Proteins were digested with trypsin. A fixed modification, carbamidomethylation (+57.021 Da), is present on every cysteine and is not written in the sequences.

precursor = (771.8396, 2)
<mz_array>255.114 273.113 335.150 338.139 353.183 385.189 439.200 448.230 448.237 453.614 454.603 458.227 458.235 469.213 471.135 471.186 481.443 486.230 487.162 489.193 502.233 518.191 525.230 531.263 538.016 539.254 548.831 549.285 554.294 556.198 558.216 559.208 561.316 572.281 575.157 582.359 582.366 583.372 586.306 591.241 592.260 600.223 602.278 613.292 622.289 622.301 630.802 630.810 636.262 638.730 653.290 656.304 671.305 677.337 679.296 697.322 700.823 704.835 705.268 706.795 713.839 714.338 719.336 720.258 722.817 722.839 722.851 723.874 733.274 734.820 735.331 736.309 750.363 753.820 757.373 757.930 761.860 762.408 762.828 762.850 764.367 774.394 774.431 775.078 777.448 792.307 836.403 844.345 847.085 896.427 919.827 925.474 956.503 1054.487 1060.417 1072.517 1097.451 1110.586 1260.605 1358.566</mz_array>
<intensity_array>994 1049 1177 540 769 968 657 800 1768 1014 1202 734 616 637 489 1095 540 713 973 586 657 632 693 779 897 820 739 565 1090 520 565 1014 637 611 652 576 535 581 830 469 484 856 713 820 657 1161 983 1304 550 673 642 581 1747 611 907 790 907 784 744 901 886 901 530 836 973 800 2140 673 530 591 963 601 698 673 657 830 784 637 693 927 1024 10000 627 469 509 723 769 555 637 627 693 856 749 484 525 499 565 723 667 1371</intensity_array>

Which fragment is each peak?
335.15 [y2], 448.24 [y3], 549.29 [y4], 677.34 [y5], 774.39 [y6], 1054.49 [y8], 679.30 [y11²⁺], 489.19 [b5], 531.26 [y4-H2O], 757.37 [y6-NH3], 956.50 [y8-H3PO4], 734.82 [y12-NH3²⁺], 471.19 [b5-H2O], 558.22 [b6-H3PO4], 671.31 [b7-H3PO4], 896.43 [b9-H3PO4], 722.85 [precursor-H3PO4²⁺], 762.83 [precursor-H2O²⁺]

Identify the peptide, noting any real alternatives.
GQSTDS(ph)LPQTICR
Certainty: 95%

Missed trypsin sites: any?
No missed sites.